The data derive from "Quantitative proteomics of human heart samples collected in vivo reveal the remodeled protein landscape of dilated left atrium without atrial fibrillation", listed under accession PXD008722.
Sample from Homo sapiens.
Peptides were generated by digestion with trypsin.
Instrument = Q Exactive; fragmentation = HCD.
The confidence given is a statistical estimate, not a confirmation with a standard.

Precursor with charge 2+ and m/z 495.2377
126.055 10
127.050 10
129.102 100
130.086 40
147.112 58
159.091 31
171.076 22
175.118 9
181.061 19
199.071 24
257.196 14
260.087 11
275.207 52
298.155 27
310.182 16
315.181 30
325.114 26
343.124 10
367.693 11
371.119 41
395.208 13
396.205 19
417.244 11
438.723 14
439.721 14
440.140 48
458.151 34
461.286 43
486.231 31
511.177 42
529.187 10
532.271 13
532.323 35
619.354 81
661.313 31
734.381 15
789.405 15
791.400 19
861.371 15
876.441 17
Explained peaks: y(1) +K = 147.112, y(2) +K = 275.207, y(3) +W = 461.286, y(4) +A = 532.323, y(5) +S = 619.354, y(5)++ = 310.182, y(6) +D = 734.381, y(6)++ = 367.693, y(7) +G = 791.400, y(7)++ = 396.205, y(8)++ +S = 439.721, b(2) +(pyro)-QS = 199.071, b(4) +GD = 371.119, b(5) +S = 458.151, b(6) +A = 529.187, y(1)-H2O = 129.102, y(1)-NH3 = 130.086, y(2)-H2O = 257.196, b(2)-H2O = 181.061, b(5)-H2O = 440.140, b(6)-H2O = 511.177, a(2) = 171.076, a(4) = 343.124, p-H2O++ = 486.231, internal-SGD = 260.087, internal-WK = 315.181, W immonium = 159.091
Potential peptides:
- (pyro)-QSGDSAWKK - 99%
Mass error: -0.6 ppm | Share of listed intensity explained: 80% | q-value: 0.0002 | From protein: Titin (TTN, Q8WZ42) | Location: 31398-31406 | Protein's organism: Homo sapiens | Residues whose order the peaks leave open: none